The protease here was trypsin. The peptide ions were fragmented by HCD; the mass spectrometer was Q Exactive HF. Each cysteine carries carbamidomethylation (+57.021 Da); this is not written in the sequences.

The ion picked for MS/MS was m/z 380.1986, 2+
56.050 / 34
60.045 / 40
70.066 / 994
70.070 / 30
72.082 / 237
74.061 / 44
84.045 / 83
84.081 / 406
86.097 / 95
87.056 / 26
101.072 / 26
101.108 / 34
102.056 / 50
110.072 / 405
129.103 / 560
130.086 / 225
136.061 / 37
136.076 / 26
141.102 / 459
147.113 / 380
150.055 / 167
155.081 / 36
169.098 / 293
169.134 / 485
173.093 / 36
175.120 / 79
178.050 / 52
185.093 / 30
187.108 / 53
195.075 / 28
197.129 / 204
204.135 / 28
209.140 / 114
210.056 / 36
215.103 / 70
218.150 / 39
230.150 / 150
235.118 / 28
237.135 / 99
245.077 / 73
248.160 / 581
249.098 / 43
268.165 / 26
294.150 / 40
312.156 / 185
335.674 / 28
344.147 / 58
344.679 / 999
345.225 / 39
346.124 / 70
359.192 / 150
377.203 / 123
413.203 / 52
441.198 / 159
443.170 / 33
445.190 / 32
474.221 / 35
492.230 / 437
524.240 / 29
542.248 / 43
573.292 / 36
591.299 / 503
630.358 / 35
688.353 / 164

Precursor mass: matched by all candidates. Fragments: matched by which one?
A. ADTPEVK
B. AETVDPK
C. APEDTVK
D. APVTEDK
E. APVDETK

E

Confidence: 99%
Interpreted peaks: {"70.066": "imm. P", "72.082": "imm. V", "74.061": "imm. T", "84.045": "imm. E-H2O", "84.081": "imm. K-NH3", "101.108": "imm. K", "102.056": "imm. E", "129.103": "y1-H2O", "130.086": "y1-NH3", "141.102": "a2", "147.113": "y1", "169.098": "b2", "169.134": "internal-PV-CO", "187.108": "internal-VD-CO", "197.129": "internal-PV", "215.103": "internal-VD", "230.150": "y2-H2O", "245.077": "internal-DE", "248.160": "y2", "268.165": "b3", "312.156": "internal-PVD", "335.674": "y6-H2O²⁺", "344.147": "internal-VDE", "344.679": "y6²⁺", "346.124": "internal-DET", "359.192": "y3-H2O", "377.203": "y3", "441.198": "internal-PVDE", "445.190": "internal-VDET", "474.221": "y4-H2O", "492.230": "y4", "542.248": "internal-PVDET", "573.292": "y5-H2O", "591.299": "y5", "688.353": "y6"}